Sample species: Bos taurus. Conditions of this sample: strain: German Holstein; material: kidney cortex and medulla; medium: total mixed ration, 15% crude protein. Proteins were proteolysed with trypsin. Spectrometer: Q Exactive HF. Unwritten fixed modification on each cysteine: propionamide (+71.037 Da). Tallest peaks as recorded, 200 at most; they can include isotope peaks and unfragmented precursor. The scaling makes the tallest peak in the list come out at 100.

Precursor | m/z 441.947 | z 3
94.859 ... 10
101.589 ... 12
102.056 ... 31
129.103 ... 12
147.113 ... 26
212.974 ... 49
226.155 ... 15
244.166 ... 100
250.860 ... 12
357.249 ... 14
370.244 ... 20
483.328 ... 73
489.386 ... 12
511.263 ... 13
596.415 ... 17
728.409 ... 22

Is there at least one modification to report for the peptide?
None to report.

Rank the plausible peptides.
KGLALLEELLPK
Confidence: near certain, 99%

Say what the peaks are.
102.056 (E immonium), 129.103 (y1-H2O), 147.113 (y1), 226.155 (y2-H2O), 244.166 (y2), 357.249 (y3), 370.244 (b4), 483.328 (b5), 596.415 (b6)

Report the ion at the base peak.
m/z 244.166 corresponds to y2, i.e. the last 2 residues (PK), charge 1+.